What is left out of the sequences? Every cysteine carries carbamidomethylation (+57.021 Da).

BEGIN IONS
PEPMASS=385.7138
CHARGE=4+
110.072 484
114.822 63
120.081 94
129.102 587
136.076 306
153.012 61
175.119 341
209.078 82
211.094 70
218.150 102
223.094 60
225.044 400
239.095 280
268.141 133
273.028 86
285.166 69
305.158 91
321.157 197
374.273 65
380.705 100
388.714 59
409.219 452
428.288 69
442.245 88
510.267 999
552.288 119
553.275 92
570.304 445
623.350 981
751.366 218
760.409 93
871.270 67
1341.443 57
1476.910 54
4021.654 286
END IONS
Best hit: LQRPTSPHLTAYR (0.90)
Formula: C68H110N22O19; Calculated monoisotopic mass: 1538.8318 Da; Cleavages seen: 5 of 12; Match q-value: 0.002; Protein: Succinate dehydrogenase cytochrome B subunit (BJF96_g6109, A0A2J8FHN9); Species: Verticillium dahliae; Residues whose order the peaks leave open: L1-P7, A11-Y12
Explained peaks:
510.267	y4
623.350	y5
110.072	H immonium
409.219	y3
175.119	y1
136.076	Y immonium
321.157	y2-17
380.705	y6^2
760.409	y6
285.166	internal-QR

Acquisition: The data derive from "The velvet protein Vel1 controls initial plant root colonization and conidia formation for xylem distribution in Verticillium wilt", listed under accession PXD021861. The sample is from Verticillium dahliae JR2. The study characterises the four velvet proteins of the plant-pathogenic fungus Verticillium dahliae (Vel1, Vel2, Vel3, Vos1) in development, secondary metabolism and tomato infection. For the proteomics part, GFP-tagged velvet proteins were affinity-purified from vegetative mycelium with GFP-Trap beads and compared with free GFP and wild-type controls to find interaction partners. The sample: strain: JR2; material: mycelium; medium: potato dextrose medium; time: 72 h growth; extract: GFP-Trap affinity pull-down. Protein digestion was performed with trypsin. Acquired on Q Exactive HF. These are deconvoluted peaks, so an ion of higher charge, the precursor included, can appear at its 1+ m/z.